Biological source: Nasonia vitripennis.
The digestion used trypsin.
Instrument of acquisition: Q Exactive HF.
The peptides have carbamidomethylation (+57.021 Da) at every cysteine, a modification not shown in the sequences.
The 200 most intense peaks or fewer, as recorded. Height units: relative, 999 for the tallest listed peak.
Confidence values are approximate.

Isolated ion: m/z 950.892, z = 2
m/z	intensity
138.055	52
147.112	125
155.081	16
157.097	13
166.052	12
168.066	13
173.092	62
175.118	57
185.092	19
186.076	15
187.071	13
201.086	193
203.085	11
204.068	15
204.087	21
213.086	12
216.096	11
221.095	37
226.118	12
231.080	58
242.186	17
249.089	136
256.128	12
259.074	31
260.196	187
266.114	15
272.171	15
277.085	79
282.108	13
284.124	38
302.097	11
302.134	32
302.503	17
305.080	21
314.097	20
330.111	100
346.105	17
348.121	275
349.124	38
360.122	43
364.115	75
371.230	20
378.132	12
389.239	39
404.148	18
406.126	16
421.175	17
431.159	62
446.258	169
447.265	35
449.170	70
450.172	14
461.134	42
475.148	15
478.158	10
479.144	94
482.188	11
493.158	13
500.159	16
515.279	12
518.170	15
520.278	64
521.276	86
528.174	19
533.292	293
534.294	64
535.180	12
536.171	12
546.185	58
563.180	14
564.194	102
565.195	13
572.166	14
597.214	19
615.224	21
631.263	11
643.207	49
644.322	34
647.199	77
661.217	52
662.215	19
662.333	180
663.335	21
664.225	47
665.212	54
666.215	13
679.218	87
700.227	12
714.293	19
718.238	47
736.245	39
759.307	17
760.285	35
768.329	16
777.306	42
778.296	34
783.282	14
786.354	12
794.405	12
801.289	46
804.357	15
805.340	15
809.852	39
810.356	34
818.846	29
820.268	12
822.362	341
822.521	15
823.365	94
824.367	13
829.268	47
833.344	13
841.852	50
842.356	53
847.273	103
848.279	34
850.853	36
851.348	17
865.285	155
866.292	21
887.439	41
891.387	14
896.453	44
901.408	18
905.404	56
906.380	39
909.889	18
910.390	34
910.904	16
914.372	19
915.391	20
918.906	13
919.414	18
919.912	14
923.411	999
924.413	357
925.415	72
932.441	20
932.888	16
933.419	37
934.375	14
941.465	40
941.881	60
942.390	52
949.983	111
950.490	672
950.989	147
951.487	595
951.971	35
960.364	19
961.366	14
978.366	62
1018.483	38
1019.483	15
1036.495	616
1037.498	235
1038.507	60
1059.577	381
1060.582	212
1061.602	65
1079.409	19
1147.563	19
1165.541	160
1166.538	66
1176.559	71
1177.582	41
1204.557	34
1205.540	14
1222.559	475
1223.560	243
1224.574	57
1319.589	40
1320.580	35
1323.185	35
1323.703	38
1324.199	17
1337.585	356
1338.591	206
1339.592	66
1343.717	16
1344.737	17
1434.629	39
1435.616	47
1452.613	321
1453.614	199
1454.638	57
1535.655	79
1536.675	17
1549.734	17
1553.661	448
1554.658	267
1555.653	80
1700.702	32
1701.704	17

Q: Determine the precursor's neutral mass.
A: Applying (m/z − 1.00728) × 2 yields 1899.769 Da.

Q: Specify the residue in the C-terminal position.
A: K, lysine.

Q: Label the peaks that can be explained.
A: y1 147.112 | y2 260.196 | y3 389.239 | y4 446.258 | y5 533.292 | y6 662.333 | y7 822.362 | y8 923.411 | y9 1036.495 | y10 1165.541 | y11 1222.559 | y12 1337.585 | y13 1452.613 | y14 1553.661 | y15 1700.702 | y15²⁺ 850.853 | b2 201.086 | b3 348.121 | b4 449.170 | b5 564.194 | b6 679.218 | b7 736.245 | b8 865.285 | b9 978.366 | b10 1079.409 | y2-H2O 242.186 | y3-H2O 371.230 | y5-H2O 515.279 | y6-H2O 644.322 | y7-H2O 804.357 | y7-NH3 805.340 | y8-H2O 905.404 | y8-NH3 906.380 | y9-H2O 1018.483 | y11-H2O 1204.557 | y11-NH3 1205.540 | y14-H2O 1535.655 | y14-H2O²⁺ 768.329 | y15-CH4SO²⁺ 818.846 | y15-H2O²⁺ 841.852 | b3-CH4SO 284.124 | b3-H2O 330.111 | b4-H2O 431.159 | b5-H2O 546.185 | b6-CH4SO 615.224 | b6-H2O 661.217 | b7-H2O 718.238 | b8-CH4SO 801.289 | b8-H2O 847.273 | b9-CH4SO 914.372 | b9-H2O 960.364 | a2 173.092 | a4 421.175 | prec-H2O²⁺ 941.881 | internal GE 187.071 | internal M[+15.9949]T-CO 221.095 | internal M[+15.9949]T-H2O 231.080 | internal M[+15.9949]T 249.089 | internal EM[+15.9949]-H2O 259.074 | internal EM[+15.9949] 277.085 | internal DGE 302.097 | internal M[+15.9949]TD-H2O 346.105 | internal EM[+15.9949]T-H2O 360.122 | internal M[+15.9949]TD 364.115 | internal EM[+15.9949]T 378.132 | internal TCES 478.158 | internal M[+15.9949]TDD 479.144 | internal EM[+15.9949]TD 493.158 | b3+i 349.124 | y4+i 447.265 | b4+i 450.172 | y5+i 534.294 | b5+i 565.195 | b6-H2O+i 662.215 | y6+i 663.335 | y7+i 823.365 | y7+2i 824.367 | y15-H2O²⁺+i 842.356 | b8-H2O+i 848.279 | y15²⁺+i 851.348 | b8+i 866.292 | y8+i 924.413 | y8+2i 925.415 | prec-H2O²⁺+i 942.390 | b9-H2O+i 961.366 | y9-H2O+i 1019.483 | y9+i 1037.498 | y9+2i 1038.507 | y10+i 1166.538 | y11+i 1223.560 | y12+i 1338.591 | y12+2i 1339.592 | y13+i 1453.614 | y14+i 1554.658 | y14+2i 1555.653 | y15+i 1701.704

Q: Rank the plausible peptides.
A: AEM[+15.9949]TDDGEITCESGELK
Est. probability: 99%